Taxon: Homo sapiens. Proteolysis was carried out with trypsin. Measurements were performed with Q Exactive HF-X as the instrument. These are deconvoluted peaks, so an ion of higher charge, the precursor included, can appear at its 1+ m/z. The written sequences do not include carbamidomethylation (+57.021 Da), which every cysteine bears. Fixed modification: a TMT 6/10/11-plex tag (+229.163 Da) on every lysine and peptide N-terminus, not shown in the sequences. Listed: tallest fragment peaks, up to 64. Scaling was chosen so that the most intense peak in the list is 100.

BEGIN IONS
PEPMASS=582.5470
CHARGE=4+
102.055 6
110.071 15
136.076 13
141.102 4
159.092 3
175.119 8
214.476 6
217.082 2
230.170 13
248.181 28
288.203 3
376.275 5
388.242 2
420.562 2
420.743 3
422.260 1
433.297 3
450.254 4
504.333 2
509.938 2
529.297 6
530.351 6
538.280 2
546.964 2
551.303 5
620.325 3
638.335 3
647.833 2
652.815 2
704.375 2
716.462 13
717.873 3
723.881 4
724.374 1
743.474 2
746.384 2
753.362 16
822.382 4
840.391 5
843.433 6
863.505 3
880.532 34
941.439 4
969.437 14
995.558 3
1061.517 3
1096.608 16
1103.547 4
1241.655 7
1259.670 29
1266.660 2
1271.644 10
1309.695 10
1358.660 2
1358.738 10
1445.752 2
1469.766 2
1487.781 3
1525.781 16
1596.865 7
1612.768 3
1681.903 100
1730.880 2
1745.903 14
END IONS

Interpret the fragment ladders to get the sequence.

The precursor sits at m/z 582.5470 with charge 4+, so the neutral mass is 2326.159 Da.

Here is the y series, read from the C-terminus and starting from water plus a proton (19.018):
y1 376.275: +357.257 = K(+229.16)
y2 433.297: +57.022 = G
y3 530.351: +97.054 = P
y5 743.474: +213.123 = a gap that could be G + R, or N + V
y6 880.532: +137.058 = H
y7 995.558: +115.026 = D
y8 1096.608: +101.050 = T
y9 1259.670: +163.062 = Y
y10 1358.738: +99.068 = V
y11 1487.781: +129.043 = E
From the last y ion to the intact peptide (MH+): 839.39 = a stretch of undetermined residues

b ladder (N-terminus first), start = proton (1.007):
b2 450.254: +449.247 = a gap that could be G + Y, after taking off the terminal +229.16
b3 551.303: +101.049 = T
b4 638.335: +87.032 = S
b5 753.362: +115.027 = D
b6 840.391: +87.029 = S
b7 969.437: +129.046 = E

So far the sequence reads [449.247 Da]TSDSEVYTDH[213.123 Da]PGK, with masses in place of the unread parts.

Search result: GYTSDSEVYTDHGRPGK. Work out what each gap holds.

[+229.1629]-GY accounts for the 449.247 gap (calc. 449.248).
GR accounts for the 213.123 gap (calc. 213.123).
Its calculated mass is 2326.160 Da, and the precursor gives 2326.159.

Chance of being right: 99%
Peak labels: imm E 102.06, imm H 110.07, imm Y 136.08, internal SE 217.08, tag ion 230.17, y(1)+ 376.28, y(9)+++ 420.56, a(2)+ 422.26, y(2)+ 433.30, b(2)+ 450.25, y(3)+ 530.35, b(3)+ 551.30, b(4)-H2O+ 620.33, b(4)+ 638.34, y(5)+ 743.47, b(5)+ 753.36, b(6)-H2O+ 822.38, b(6)+ 840.39, y(6)-NH3+ 863.51, y(6)+ 880.53, a(7)+ 941.44, b(7)+ 969.44, y(7)+ 995.56, y(8)+ 1096.61, y(9)-H2O+ 1241.66, y(9)+ 1259.67, y(10)+ 1358.74, y(11)-H2O+ 1469.77, y(11)+ 1487.78